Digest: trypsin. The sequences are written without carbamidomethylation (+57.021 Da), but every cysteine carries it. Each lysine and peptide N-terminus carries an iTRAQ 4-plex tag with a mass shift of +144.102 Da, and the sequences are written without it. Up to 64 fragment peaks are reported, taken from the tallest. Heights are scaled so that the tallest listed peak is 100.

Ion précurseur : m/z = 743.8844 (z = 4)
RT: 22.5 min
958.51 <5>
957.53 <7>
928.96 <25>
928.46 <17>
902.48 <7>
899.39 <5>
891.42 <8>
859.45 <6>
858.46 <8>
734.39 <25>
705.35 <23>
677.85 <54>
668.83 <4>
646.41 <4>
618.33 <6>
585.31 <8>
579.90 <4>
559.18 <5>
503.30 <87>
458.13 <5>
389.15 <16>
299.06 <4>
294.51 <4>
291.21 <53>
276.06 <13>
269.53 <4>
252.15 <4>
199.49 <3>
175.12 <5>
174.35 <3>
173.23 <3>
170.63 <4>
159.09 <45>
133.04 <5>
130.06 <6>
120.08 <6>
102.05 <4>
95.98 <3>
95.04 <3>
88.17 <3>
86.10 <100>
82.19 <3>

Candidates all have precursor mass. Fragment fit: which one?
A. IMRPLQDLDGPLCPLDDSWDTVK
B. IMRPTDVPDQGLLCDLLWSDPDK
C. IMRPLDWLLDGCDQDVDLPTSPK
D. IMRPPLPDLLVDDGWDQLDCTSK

B, which is IMRPTDVPDQGLLCDLLWSDPDK. b and y ions with a match: 1 for A, 12 for B, 1 for C and 1 for D.

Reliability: 0.99
Identified fragments: imm L/I 86.10, imm C(cam) 133.04, imm W 159.09, y3++ 252.15, internal-CD 276.06, y1 291.21, internal-LCD 389.15, y3 503.30, b9++ 585.31, y4 618.33, b11-H2O++ 668.83, b11++ 677.85, y5 705.35, b12++ 734.39, b6 858.46, y6 891.42, b15++ 928.46, b15++ M+1 928.96, b7 957.53